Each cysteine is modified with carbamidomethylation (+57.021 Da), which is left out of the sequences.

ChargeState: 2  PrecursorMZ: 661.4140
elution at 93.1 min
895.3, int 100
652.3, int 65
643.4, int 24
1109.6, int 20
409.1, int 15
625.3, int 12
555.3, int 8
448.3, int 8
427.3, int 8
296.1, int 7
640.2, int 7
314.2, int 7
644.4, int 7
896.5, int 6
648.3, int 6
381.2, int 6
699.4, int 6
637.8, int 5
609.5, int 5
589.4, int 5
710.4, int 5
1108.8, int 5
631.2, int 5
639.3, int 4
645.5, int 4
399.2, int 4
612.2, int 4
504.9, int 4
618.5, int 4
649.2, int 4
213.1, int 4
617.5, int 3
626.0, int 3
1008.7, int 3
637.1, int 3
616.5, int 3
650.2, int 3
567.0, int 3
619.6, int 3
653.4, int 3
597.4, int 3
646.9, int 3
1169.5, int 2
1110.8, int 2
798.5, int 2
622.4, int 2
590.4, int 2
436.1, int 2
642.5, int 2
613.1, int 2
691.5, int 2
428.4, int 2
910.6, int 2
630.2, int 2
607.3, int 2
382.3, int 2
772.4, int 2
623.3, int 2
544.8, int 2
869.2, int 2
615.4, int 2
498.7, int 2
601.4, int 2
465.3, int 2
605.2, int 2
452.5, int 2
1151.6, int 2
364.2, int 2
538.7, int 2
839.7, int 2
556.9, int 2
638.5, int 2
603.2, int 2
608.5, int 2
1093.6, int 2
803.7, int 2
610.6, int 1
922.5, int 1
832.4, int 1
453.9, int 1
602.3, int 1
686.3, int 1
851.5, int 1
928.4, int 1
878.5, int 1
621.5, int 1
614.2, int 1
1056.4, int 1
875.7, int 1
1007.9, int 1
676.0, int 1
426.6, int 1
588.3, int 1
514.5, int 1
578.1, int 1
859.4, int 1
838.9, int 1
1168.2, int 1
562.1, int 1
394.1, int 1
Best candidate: unassigned
Neutral mass: 1320.813 Da

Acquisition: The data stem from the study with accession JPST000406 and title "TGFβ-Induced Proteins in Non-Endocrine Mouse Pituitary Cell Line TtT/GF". The material is from Mus musculus. Proteins were cut into peptides with trypsin. Acquired on LTQ Orbitrap. Low-resolution MS/MS; allow 0.5 m/z on fragment masses.